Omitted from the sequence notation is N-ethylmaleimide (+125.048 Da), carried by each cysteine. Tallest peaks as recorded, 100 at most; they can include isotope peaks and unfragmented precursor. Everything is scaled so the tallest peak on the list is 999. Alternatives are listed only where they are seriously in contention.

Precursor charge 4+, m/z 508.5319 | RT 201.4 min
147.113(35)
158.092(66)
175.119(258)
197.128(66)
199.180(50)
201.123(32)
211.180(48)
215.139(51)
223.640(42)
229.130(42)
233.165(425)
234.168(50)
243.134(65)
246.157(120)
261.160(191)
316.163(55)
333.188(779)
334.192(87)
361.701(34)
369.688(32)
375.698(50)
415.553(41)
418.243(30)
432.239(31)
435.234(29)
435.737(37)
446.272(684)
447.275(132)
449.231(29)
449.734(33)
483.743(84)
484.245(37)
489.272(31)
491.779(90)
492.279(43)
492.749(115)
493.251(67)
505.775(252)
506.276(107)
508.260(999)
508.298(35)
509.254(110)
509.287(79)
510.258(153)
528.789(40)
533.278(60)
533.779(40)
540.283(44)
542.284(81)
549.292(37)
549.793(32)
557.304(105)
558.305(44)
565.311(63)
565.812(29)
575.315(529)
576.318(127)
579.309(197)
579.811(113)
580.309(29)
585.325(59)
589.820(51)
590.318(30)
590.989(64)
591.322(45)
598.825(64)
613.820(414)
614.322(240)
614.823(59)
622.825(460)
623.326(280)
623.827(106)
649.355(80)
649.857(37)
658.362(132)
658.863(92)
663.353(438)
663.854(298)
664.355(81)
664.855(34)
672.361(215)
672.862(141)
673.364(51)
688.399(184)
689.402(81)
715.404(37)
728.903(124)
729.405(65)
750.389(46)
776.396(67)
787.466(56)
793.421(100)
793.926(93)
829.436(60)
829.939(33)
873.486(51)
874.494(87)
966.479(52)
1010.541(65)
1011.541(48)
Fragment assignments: 158.092 y1-NH3, 175.119 y1, 201.123 internal LS, 215.139 internal LE-CO, 223.640 y4 2+, 229.130 y2-NH3, 233.165 a2, 234.168 a2 13C, 243.134 internal LE, 246.157 y2, 261.160 b2, 316.163 y3-NH3, 333.188 y3, 334.192 y3 13C, 415.553 b10 3+, 446.272 y4, 447.275 y4 13C, 489.272 b4, 505.775 b8 2+, 506.276 b8 2+ 13C, 557.304 y5-H2O, 558.305 y5-H2O 13C, 575.315 y5, 576.318 y5 13C, 579.309 b9 2+, 579.811 b9 2+ 13C, 580.309 b9 2+ 13C2, 590.989 y15 3+, 591.322 y15 3+ 13C, 613.820 b10-H2O 2+, 614.322 b10-H2O 2+ 13C, 614.823 b10-H2O 2+ 13C2, 622.825 b10 2+, 623.326 b10 2+ 13C, 623.827 b10 2+ 13C2, 663.353 b11-H2O 2+, 663.854 b11-H2O 2+ 13C, 664.355 b11-H2O 2+ 13C2, 664.855 b11-H2O 2+ 13C3, 672.361 b11 2+, 672.862 b11 2+ 13C, 673.364 b11 2+ 13C2, 688.399 y6, 689.402 y6 13C, 728.903 b12 2+, 729.405 b12 2+ 13C, 787.466 y7, 793.421 b13 2+, 793.926 b13 2+ 13C, 829.436 y14 2+, 829.939 y14 2+ 13C, 873.486 b7, 874.494 y8, 1010.541 b8, 1011.541 b8 13C
Call: FLIDDRLHFSVLELSAR
Chance of being right: 0.99
Modified residues: none; Calculated mass: 2030.0949 Da; Share of listed intensity explained: 71%; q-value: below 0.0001; Measured neutral mass: 2030.098 Da

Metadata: Sample organism: Drosophila melanogaster. Protease for the digest: trypsin. The spectra come from Q Exactive Plus, and fragmentation was by HCD.